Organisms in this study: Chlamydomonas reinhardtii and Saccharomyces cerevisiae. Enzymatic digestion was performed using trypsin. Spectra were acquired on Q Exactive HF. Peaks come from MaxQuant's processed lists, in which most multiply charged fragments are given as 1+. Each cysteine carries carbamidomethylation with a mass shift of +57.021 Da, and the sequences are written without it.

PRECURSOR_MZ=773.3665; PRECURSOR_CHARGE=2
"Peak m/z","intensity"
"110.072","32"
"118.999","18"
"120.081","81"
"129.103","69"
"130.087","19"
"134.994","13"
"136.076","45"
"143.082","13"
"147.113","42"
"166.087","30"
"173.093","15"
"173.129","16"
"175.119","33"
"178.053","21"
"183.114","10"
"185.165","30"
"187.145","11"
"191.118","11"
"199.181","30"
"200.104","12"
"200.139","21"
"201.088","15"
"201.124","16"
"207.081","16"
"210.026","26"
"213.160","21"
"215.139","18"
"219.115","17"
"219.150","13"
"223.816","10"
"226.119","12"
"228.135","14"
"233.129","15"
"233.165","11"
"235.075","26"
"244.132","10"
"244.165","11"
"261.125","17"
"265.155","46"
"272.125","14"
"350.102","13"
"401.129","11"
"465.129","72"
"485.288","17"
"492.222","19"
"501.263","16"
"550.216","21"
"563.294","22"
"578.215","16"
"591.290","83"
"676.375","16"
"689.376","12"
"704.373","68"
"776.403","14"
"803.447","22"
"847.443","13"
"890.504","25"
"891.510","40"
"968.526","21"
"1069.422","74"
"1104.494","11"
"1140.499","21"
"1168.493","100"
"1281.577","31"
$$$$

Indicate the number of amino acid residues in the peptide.
14 residues in total.

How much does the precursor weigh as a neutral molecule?
Using (m/z − 1.00728) × 2, the mass is 1544.718 Da.

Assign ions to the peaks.
110.072 imm H
120.081 imm F
166.087 y1
207.081 a2
228.135 AGV internal
235.075 b2
265.155 y2
350.102 b3
401.129 b4-CH4SO
465.129 b4
492.222 PEHAG internal
550.216 a5
578.215 b5
591.290 PEHAGV internal
968.526 y9
1069.422 b10
1104.494 b11-CH4SO
1140.499 a11
1168.493 b11
1281.577 b12

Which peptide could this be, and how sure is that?
M[+15.9949]SDDIPEHAGVIVF
ID confidence: very high, 99%